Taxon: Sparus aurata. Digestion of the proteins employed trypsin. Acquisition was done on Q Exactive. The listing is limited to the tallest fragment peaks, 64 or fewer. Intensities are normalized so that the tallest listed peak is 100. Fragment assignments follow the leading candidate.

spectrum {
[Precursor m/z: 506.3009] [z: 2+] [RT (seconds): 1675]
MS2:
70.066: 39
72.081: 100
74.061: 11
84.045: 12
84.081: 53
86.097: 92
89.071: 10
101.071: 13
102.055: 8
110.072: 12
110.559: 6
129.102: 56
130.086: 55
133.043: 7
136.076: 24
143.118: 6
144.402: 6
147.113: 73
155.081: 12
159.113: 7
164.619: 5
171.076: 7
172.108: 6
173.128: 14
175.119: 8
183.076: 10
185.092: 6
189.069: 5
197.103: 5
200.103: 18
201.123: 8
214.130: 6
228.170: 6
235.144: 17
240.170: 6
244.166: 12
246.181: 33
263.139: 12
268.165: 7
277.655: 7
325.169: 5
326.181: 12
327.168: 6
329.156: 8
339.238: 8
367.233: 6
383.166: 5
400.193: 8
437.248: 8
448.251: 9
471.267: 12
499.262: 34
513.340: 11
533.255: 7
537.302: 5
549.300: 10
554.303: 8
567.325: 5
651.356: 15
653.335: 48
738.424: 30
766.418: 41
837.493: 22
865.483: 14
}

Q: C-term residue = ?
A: K, that is, lysine.

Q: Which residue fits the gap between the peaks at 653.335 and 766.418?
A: The match is leucine or isoleucine (L/I): gap 113.083, residue mass 113.084.

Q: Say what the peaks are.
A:
147.113 y1 +K
246.181 y2 +V
513.340 y5 +PGL
214.130 b2 +GR
329.156 b3 +D
400.193 b4 +A
499.262 b5 +V
653.335 b7 +PG
327.168 b7++
766.418 b8 +L
865.483 b9 +V
129.102 y1-H2O
130.086 y1-NH3
228.170 y2-H2O
197.103 b2-NH3
383.166 b4-NH3
471.267 a5
738.424 a8
837.493 a9
155.081 int PG
268.165 int AVP
367.233 int VPGL
70.066 imm. P
72.081 imm. V
84.081 imm. K-NH3
86.097 imm. L/I

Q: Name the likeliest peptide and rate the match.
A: GRDAVPGLVK
ID confidence: 0.99

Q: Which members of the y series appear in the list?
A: y1, y2 and y5.